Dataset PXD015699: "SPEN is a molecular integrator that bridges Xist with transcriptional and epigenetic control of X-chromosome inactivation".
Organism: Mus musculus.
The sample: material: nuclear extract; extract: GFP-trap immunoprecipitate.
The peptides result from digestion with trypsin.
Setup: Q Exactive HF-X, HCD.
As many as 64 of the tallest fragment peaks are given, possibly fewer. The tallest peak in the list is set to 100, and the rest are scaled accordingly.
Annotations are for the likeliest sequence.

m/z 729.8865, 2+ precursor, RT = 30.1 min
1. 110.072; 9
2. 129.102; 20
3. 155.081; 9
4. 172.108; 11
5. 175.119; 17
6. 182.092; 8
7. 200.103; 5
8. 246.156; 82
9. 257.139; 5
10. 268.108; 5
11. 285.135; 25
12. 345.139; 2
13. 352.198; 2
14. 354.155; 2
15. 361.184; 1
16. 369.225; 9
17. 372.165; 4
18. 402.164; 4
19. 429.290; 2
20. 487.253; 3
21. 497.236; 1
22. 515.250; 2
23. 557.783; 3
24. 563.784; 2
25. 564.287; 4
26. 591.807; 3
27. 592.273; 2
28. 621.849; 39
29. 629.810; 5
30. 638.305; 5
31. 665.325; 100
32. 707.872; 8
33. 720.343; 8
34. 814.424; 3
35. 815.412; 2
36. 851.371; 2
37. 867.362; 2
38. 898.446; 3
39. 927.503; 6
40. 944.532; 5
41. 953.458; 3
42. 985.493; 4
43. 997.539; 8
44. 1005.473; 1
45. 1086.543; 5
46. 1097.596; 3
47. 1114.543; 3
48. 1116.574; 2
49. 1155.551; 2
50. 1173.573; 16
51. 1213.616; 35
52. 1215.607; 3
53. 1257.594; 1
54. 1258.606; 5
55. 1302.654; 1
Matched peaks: 175.119: y1 | 246.156: y2 | 361.184: y3 | 944.532: y8 | 621.849: y11²⁺ | 345.139: b3 | 402.164: b4 | 515.250: b5 | 1213.616: b11 | 814.424: y7-NH3 | 927.503: y8-NH3 | 1097.596: y10-NH3 | 497.236: b5-H2O | 487.253: a5
Hits:
  TDQGILVTNRDAR (confident)
Mods: none | Precursor mass error: -0.1 ppm | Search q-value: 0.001 | Protein's organism: Mus musculus | Neutral mass: 1457.758 Da | Stretches of unproven order: T1-D2, L6-R10